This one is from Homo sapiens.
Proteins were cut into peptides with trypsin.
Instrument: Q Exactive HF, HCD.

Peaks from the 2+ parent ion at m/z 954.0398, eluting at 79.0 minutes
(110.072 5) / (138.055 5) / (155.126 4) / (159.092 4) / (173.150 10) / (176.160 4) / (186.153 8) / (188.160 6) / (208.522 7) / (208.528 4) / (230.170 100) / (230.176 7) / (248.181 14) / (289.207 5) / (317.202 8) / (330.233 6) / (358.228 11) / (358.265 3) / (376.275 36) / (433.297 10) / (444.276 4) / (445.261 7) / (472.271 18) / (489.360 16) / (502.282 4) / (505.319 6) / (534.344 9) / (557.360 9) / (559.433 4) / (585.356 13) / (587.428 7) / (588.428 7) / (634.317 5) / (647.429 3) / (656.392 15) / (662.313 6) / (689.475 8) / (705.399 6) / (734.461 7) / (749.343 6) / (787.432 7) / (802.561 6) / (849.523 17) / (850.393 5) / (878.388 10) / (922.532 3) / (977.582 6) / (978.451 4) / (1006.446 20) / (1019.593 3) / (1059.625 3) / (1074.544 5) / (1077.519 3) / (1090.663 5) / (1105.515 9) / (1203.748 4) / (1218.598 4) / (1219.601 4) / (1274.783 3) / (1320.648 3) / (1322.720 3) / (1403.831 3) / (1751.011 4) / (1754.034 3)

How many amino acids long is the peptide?
It has 14 residues.

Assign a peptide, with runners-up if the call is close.
1. [+229.1629]-QNLAMTGEVSLTGK[+229.1629] - 0.99

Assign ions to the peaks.
y1 = 376.275, y2 = 433.297, y3 = 534.344, y4 = 647.429, y5 = 734.461, y8 = 1019.593, y11 = 1322.720, b1 = 358.228, b2 = 472.271, b3 = 585.356, b4 = 656.392, b5 = 787.432, b8 = 1074.544, y1-H2O = 358.265, a1 = 330.233, a2 = 444.276, a3 = 557.360, intact tag = 230.170
Another precursor seems to contribute: [+229.1629]-SQGC[+57.0215]SEQVLTVLK[+229.1629]/2 at m/z 954.04, with b2 = 445.261, y2 = 489.360, b3 = 502.282, y3 = 588.428, b4 = 662.313, y4 = 689.475, b5 = 749.343, y5 = 802.561, b6 = 878.388, b7 = 1006.446, b8 = 1105.515, b9 = 1218.598